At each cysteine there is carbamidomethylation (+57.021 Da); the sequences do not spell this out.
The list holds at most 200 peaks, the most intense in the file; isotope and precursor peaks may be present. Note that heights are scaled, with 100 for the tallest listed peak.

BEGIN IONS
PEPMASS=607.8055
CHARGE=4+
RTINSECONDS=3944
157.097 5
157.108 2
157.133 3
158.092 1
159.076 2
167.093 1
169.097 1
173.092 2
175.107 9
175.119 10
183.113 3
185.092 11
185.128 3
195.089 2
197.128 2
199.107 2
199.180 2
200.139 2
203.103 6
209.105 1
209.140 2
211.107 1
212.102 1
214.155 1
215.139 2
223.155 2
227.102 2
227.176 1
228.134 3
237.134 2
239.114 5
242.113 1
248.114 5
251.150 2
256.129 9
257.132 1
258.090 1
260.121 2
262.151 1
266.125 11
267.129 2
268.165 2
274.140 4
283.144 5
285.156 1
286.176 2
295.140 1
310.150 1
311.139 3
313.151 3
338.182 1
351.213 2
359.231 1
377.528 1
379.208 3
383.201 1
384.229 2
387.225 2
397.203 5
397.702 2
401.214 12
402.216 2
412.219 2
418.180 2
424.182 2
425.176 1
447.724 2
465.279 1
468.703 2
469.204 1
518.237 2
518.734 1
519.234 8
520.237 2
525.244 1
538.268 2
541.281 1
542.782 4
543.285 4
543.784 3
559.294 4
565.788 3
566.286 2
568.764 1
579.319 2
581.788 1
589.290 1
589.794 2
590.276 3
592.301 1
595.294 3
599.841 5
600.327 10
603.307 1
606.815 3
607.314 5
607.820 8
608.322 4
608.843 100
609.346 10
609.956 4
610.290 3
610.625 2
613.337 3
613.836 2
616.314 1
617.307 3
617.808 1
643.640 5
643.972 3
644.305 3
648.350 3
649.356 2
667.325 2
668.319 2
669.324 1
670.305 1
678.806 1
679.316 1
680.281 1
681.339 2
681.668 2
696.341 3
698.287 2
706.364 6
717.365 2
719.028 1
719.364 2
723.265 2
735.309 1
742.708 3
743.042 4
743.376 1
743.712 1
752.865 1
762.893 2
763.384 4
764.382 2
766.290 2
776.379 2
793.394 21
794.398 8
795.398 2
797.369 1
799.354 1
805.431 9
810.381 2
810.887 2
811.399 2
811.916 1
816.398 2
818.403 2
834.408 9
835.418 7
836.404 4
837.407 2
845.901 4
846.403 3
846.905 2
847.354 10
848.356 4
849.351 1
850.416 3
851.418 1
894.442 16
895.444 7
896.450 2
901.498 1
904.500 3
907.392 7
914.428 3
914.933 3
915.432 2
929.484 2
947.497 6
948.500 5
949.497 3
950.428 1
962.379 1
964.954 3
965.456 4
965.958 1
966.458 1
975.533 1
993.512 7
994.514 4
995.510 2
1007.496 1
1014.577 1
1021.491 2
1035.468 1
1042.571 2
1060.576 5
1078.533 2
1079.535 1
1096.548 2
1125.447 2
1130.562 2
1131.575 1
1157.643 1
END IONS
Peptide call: TTALITHADCLTHVTPTGHPER (confidence 0.99)
Error: -1.5 ppm
Explained intensity: 41%
Cleavages seen: 18 of 21
Protein: Histone deacetylase family protein (SPO0250, Q5LX39)
Protein positions: 2-23
Species: Ruegeria pomeroyi
Observed mass: 2427.193 Da
Order not fixed by the main ion series: C10-L11, P20-E21
Matched peaks: y1-18 at 157.108; internal AL-28 at 157.133; y1-17 at 158.092; internal TG at 159.076; internal GH-28 at 167.093; internal TA at 173.092; a2 at 175.107; y1 at 175.119; b2-18 at 185.092; internal AL at 185.128; internal GH at 195.089; internal IT-18 at 197.128; internal TP at 199.107; internal LI-28 at 199.180; b2 at 203.103; internal HA at 209.105; internal HV-28 at 209.140; internal IT at 215.139; internal PE at 227.102; internal LI at 227.176; internal HV at 237.134; internal TH at 239.114; b3-18 at 256.129; b3-18 13C at 257.132; internal TAL-18 at 268.165; b3 at 274.140; internal TAL at 286.176; internal THA at 310.150; internal THV at 338.182; a4 at 359.231; y10(3+) at 377.528; y3-18 at 383.201; b4 at 387.225; y7(2+) at 397.203; y7(2+) 13C at 397.702; y3 at 401.214; y3 13C at 402.216; internal THAD at 425.176; y8(2+) at 447.724; internal LITH at 465.279; y4 at 538.268; y10(2+) at 565.788; y10(2+) 13C at 566.286; y5 at 595.294; prec-18(4+) at 603.307; y16(3+) at 609.956; y16(3+) 13C at 610.290; y16(3+) 13C2 at 610.625; y11(2+) at 616.314; y17(3+) at 643.640; y17(3+) 13C at 643.972; y17(3+) 13C2 at 644.305; y6-17 at 679.316; y18(3+) at 681.339; y18(3+) 13C at 681.668; y6 at 696.341; y19(3+) at 719.028; y19(3+) 13C at 719.364; y20(3+) at 742.708; y20(3+) 13C at 743.042; y20(3+) 13C2 at 743.376; y20(3+) 13C3 at 743.712; y13(2+) at 752.865; y7 at 793.394; y7 13C at 794.398; y7 13C2 at 795.398; y14(2+) at 810.381; y14(2+) 13C at 810.887; b15(2+) at 818.403; y15(2+) at 845.901; y15(2+) 13C at 846.403; y15(2+) 13C2 at 846.905; y8 at 894.442; y8 13C at 895.444; y8 13C2 at 896.450; y16(2+) at 914.428; y16(2+) 13C at 914.933; y16(2+) 13C2 at 915.432; y17(2+) at 964.954; y17(2+) 13C at 965.456; y17(2+) 13C2 at 965.958; y17(2+) 13C3 at 966.458; y9 at 993.512; y9 13C at 994.514; y9 13C2 at 995.510; y18(2+) at 1021.491; y10 at 1130.562; y10 13C at 1131.575

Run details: Organisms in this study: Alteromonas macleodii and Ruegeria pomeroyi DSS-3. Experimental condition: strain: DSS-3; material: cells; medium: glucose + acetate. The proteins were cleaved with trypsin. Instrument for these spectra: Orbitrap Fusion.